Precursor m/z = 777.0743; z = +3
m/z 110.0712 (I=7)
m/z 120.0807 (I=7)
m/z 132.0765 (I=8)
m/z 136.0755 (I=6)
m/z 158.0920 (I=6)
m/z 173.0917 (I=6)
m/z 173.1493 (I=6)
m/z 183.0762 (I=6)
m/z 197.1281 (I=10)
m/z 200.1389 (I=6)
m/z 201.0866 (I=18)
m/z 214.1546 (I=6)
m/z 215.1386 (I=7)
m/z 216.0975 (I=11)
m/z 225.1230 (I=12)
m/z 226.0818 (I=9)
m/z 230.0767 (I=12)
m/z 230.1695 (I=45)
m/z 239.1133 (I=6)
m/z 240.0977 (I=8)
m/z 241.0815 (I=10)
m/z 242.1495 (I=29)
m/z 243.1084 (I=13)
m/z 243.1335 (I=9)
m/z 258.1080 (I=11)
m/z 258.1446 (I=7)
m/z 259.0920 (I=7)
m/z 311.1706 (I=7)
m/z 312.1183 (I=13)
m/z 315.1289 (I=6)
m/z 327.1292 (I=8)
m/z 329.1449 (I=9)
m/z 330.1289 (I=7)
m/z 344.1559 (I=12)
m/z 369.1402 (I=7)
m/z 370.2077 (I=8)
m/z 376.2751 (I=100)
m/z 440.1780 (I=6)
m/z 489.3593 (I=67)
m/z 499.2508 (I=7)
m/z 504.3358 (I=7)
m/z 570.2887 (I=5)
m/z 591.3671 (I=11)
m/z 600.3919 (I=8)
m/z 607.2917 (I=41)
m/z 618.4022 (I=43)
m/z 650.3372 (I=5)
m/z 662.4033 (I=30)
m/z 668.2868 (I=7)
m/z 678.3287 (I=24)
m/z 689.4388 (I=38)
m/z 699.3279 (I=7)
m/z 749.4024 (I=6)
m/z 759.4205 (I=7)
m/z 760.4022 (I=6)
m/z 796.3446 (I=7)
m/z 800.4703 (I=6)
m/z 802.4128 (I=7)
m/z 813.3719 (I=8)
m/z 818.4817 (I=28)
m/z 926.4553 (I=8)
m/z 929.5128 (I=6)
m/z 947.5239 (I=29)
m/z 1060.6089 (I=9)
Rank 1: LQQEAENITNQLEEAELK[TMT6plex] - almost certain
PTMs: a TMT 6/10/11-plex tag on K18; Theoretical neutral mass: 2328.2012 Da; Measured neutral mass: 2328.201 Da; Residues the ladder does not order: L1-Q2, T9-Q11
Assigned peaks:
m/z 110.0712 (I=7) = none
m/z 120.0807 (I=7) = none
m/z 132.0765 (I=8) = none
m/z 136.0755 (I=6) = none
m/z 158.0920 (I=6) = none
m/z 173.0917 (I=6) = int EA-CO
m/z 173.1493 (I=6) = none
m/z 183.0762 (I=6) = int EA-H2O
m/z 197.1281 (I=10) = int IT-H2O
m/z 200.1389 (I=6) = none
m/z 201.0866 (I=18) = int EA
m/z 214.1546 (I=6) = a2+
m/z 215.1386 (I=7) = int IT
m/z 216.0975 (I=11) = int TN
m/z 225.1230 (I=12) = b2-NH3+
m/z 226.0818 (I=9) = none
m/z 230.0767 (I=12) = none
m/z 230.1695 (I=45) = cleaved tag
m/z 239.1133 (I=6) = none
m/z 240.0977 (I=8) = int QE-H2O
m/z 241.0815 (I=10) = int EE-H2O
m/z 242.1495 (I=29) = b2+
m/z 243.1084 (I=13) = int NQ
m/z 243.1335 (I=9) = int LE
m/z 258.1080 (I=11) = int QE
m/z 258.1446 (I=7) = none
m/z 259.0920 (I=7) = int EE
m/z 311.1706 (I=7) = none
m/z 312.1183 (I=13) = int EAE-H2O
m/z 315.1289 (I=6) = int AEN
m/z 327.1292 (I=8) = none
m/z 329.1449 (I=9) = int QEA
m/z 330.1289 (I=7) = int EAE
m/z 344.1559 (I=12) = int TNQ
m/z 369.1402 (I=7) = none
m/z 370.2077 (I=8) = b3+
m/z 376.2751 (I=100) = y1+
m/z 440.1780 (I=6) = none
m/z 489.3593 (I=67) = y2+
m/z 499.2508 (I=7) = b4+
m/z 504.3358 (I=7) = none
m/z 570.2887 (I=5) = b5+
m/z 591.3671 (I=11) = none
m/z 600.3919 (I=8) = y3-H2O+
m/z 607.2917 (I=41) = none
m/z 618.4022 (I=43) = y3+
m/z 650.3372 (I=5) = none
m/z 662.4033 (I=30) = none
m/z 668.2868 (I=7) = none
m/z 678.3287 (I=24) = none
m/z 689.4388 (I=38) = y4+
m/z 699.3279 (I=7) = b6+
m/z 749.4024 (I=6) = none
m/z 759.4205 (I=7) = none
m/z 760.4022 (I=6) = none
m/z 796.3446 (I=7) = b7-NH3+
m/z 800.4703 (I=6) = y5-H2O+
m/z 802.4128 (I=7) = none
m/z 813.3719 (I=8) = b7+
m/z 818.4817 (I=28) = y5+
m/z 926.4553 (I=8) = b8+
m/z 929.5128 (I=6) = y6-H2O+
m/z 947.5239 (I=29) = y6+
m/z 1060.6089 (I=9) = y7+

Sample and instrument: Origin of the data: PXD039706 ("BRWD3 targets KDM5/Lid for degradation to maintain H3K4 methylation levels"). The sample was prepared from Drosophila melanogaster. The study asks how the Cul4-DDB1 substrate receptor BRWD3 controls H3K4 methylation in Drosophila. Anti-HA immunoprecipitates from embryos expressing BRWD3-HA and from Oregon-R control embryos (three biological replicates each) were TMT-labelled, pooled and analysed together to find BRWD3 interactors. Recorded for this sample: material: embryos; time: 18-24 h after egg laying; extract: anti-HA immunoprecipitation; mixed conditions: BRWD3-HA IP and Oregon-R control IP, 3 replicates each. The peptides come from proteins digested with trypsin. Instrument used: Orbitrap Fusion. Fragmentation used: HCD.